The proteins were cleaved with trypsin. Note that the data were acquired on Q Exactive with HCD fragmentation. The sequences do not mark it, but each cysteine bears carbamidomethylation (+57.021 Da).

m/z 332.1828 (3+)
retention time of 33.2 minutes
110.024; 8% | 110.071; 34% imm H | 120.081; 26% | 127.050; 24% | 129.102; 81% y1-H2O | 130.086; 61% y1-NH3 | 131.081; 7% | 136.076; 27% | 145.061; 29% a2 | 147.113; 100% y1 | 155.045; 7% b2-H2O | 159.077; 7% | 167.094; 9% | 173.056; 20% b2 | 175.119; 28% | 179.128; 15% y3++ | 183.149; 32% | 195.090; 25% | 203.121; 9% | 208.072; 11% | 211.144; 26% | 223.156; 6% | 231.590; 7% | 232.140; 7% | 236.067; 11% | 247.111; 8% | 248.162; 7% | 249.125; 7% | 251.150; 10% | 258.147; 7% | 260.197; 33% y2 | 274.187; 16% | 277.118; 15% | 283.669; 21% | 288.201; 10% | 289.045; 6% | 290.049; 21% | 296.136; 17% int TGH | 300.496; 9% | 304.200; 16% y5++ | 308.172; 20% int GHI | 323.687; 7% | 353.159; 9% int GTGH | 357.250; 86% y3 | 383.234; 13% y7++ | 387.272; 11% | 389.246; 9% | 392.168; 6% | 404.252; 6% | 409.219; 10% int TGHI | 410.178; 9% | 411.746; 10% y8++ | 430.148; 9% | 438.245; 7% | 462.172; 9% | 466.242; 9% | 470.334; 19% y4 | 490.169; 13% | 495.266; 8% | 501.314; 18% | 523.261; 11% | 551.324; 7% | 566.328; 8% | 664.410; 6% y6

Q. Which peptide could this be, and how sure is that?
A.
1) DGGTGHIPLK (99%)

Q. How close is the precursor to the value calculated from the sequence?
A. Computed m/z 332.1821, giving +2.2 ppm error.

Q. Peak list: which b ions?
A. b2.

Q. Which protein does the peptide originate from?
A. SPRY domain-containing protein 7 (SPRYD7, Q5W111, Homo sapiens), residues 14 to 23; the same sequence is also encoded elsewhere (other genes: 1).